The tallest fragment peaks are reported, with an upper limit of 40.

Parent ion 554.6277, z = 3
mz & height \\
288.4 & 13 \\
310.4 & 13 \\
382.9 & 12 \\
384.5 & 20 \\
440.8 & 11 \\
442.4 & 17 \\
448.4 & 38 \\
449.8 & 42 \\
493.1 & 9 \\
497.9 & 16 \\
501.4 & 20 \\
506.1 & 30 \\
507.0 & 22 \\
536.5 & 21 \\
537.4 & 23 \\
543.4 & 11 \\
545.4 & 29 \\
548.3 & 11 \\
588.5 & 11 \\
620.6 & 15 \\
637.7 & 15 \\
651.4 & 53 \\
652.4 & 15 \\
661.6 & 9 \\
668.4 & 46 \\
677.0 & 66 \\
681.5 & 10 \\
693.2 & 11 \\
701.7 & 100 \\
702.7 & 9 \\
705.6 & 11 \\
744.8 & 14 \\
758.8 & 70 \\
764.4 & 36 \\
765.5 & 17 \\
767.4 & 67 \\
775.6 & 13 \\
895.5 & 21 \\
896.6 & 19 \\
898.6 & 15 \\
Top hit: RGEVPEVMLNNLYK
Confidence: confident, 99%
Modified residues: none; Molecular formula: C73H120N20O22S; Share of listed intensity explained: 61%; Bonds covered: 9 of 13; Precursor neutral mass: 1660.861 Da
Fragment annotation: 537.4 y4; 651.4 y5; 764.4 y6; 382.9 y6++; 895.5 y7; 448.4 y7++; 442.4 b4; 668.4 b6; 767.4 b7; 384.5 b7++; 898.6 b8; 449.8 b8++; 506.1 b9++; 620.6 b11++; 677.0 b12++; 758.8 b13++; 440.8 b8-H2O++; 652.4 y5 iso1; 765.5 y6 iso1

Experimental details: Species in the dataset: Bathymodiolus thermophilus and Bathymodiolus azoricus. The sample: material: gill tissue. Digestion enzyme: trypsin. Expect fragment mass errors of up to 0.5 m/z.